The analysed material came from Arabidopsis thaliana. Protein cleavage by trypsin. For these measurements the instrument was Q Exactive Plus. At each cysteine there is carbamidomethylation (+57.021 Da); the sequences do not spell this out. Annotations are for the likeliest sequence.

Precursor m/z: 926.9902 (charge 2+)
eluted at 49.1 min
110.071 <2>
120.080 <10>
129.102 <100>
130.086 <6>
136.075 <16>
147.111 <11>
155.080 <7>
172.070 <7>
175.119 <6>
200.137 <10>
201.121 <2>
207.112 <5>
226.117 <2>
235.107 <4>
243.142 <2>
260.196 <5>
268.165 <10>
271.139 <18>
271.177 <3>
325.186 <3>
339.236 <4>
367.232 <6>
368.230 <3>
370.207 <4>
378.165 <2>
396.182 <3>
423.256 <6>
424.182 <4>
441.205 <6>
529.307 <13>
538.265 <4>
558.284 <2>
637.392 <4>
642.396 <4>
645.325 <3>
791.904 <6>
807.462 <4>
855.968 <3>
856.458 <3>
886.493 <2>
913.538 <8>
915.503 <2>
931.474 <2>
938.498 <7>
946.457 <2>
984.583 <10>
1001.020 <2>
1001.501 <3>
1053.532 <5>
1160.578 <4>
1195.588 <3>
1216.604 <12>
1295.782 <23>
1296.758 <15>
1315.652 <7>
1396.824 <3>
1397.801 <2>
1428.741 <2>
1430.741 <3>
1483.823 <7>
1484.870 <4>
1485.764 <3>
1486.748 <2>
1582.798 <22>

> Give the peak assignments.
y1 147.111, y2 260.196, y3 423.256, y7 807.462, y8 938.498, y9 1053.532, y10 1216.604, y11 1315.652, y12 1428.741, y13 1485.764, y14 1582.798, y14^2 791.904, y15^2 855.968, b3 271.177, b4 368.230, b7 637.392, b9 915.503, b14 1430.741, y1-18 129.102, y1-17 130.086, PGL internal 268.165, PGLV internal 367.232, VYD internal 378.165, PGLVYD internal 645.325, immonium Y 136.075

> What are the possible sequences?
AAKPGLVYDMGIVDYIK (prob. 90%)

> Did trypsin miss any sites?
No site was missed.

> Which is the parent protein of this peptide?
Subtilisin-like protease SBT3.13 (SBT3.13, Q8GUK4), residues 617 to 633 (not unique: other genes encoding it, 2).

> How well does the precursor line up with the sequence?
The mass error is -7.9 ppm, as the calculated m/z is 926.9975.